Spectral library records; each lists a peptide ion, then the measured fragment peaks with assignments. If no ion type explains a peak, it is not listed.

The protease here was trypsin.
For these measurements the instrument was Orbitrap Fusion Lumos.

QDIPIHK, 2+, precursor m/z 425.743
  101.071: 10 [a1]
  110.071: 75 [immonium H]
  129.102: 45 [y1-H2O]
  130.086: 17 [y1-NH3]
  147.113: 29 [y1]
  226.082: 29 [b2-H2O]
  227.066: 21 [b2-NH3]
  244.092: 27 [b2]
  247.657: 14 [y4 2+]
  251.150: 14 [internal-IH]
  266.160: 43 [y2-H2O]
  284.171: 78 [y2]
  339.166: 25 [b3-H2O]
  348.203: 31 [internal-PIH]
  397.254: 10 [y3]
  416.736: 20 [prec-H2O 2+]
  417.231: 8 [prec-NH3 2+]
  436.220: 15 [b4-H2O]
  476.300: 10 [y4-H2O]
  494.307: 100 [y4]
  549.303: 31 [b5-H2O]
Confidence: confident, 99%

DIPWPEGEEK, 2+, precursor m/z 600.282
  129.102: 2 [y1-H2O]
  147.112: 1 [y1]
  159.091: 3 [immonium W]
  201.123: 29 [a2]
  227.101: 2 [internal-PE]
  229.118: 3 [b2]
  256.143: 30 [internal-PW-CO]
  276.155: 3 [y2]
  284.139: 28 [internal-PW]
  326.168: 1 [b3]
  413.165: 6 [internal-PEGE]
  462.218: 7 [y4]
  542.209: 5 [internal-PEGEE]
  591.258: 3 [y5]
  670.300: 4 [y6-H2O]
  688.313: 100 [y6]
  696.294: 2 [internal-PWPEGE]
  857.365: 2 [y7-NH3]
  874.391: 14 [y7]
  971.444: 32 [y8]
Confidence: confident, 99%

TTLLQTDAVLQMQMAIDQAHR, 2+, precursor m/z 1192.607
  175.119: 23 [y1]
  185.092: 23 [b2-H2O]
  242.149: 21 [internal-LQ]
  298.176: 100 [b3-H2O]
  312.176: 13 [y2]
  316.186: 30 [b3]
  383.213: 17 [y3]
  429.277: 17 [b4]
  511.271: 91 [y4]
  626.304: 15 [y5]
  739.379: 19 [y6]
  810.430: 25 [y7]
  941.446: 15 [y8]
  1069.524: 39 [y9]
  1200.555: 68 [y10]
  1328.612: 36 [y11]
  1441.689: 53 [y12]
  1540.775: 45 [y13]
Confidence: confident, 99%

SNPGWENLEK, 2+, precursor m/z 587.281
  129.102: 4 [y1-H2O]
  130.086: 3 [y1-NH3]
  147.113: 7 [y1]
  155.081: 6 [internal-PG]
  159.091: 7 [immonium W]
  185.056: 7 [b2-NH3]
  202.082: 15 [b2]
  258.144: 4 [y2-H2O]
  276.155: 4 [y2]
  282.108: 3 [b3-NH3]
  339.129: 3 [b4-NH3]
  341.159: 4 [internal-PGW]
  389.239: 3 [y3]
  470.203: 7 [internal-PGWE]
  503.282: 8 [y4]
  584.245: 5 [internal-PGWEN]
  632.324: 12 [y5]
  697.329: 6 [internal-PGWENL]
  818.403: 15 [y6]
  875.424: 33 [y7]
  955.454: 3 [y8-NH3]
  972.478: 100 [y8]
Confidence: confident, 99%